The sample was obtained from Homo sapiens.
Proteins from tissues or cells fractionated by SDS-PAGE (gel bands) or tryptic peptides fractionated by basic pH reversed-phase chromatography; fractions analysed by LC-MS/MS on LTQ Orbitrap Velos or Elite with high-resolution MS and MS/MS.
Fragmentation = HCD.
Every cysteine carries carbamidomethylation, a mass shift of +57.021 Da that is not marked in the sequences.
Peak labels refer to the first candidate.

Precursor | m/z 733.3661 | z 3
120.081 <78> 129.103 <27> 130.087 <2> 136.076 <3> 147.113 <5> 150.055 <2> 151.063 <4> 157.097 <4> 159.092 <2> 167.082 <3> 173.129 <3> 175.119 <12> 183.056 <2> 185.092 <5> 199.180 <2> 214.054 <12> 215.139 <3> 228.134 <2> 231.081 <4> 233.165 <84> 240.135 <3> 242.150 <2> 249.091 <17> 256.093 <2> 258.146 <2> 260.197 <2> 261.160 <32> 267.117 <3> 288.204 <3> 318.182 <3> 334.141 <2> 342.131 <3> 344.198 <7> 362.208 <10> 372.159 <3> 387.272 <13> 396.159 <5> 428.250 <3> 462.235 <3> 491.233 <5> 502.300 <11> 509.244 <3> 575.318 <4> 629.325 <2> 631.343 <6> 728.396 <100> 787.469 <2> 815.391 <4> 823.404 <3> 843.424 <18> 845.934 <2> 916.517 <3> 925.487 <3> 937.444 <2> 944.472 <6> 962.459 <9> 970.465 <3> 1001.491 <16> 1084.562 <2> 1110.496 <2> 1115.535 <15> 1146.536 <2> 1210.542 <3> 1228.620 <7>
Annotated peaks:
mz,ion
120.081,imm(F)
175.119,y1
215.139,LT internal
228.134,LN internal
231.081,TM(+15.99)-18 internal
233.165,a2
240.135,EK-18 internal
249.091,TM(+15.99) internal
258.146,EK internal
261.160,b2
288.204,y2
334.141,FGE internal
342.131,DPE internal
344.198,b3-18
362.208,b3
387.272,y3
396.159,TM(+15.99)F internal
428.250,GEKL internal
462.235,FGEK internal
491.233,b4-18
502.300,y4
509.244,b4
631.343,y5
728.396,y6
843.424,y7
944.472,y8
970.465,b8
1001.491,y9
1115.535,y10
1228.620,y11
Best candidate: FLTM(+15.99)FGEKLNGTDPEDVIR, probability 99%
Modified residues: oxidation on M4
Molecular formula: C97H152N24O32S
Mass error: +1.8 ppm
Matched intensity: 78%
Bonds covered: 14 of 18
Observed mass: 2197.076 Da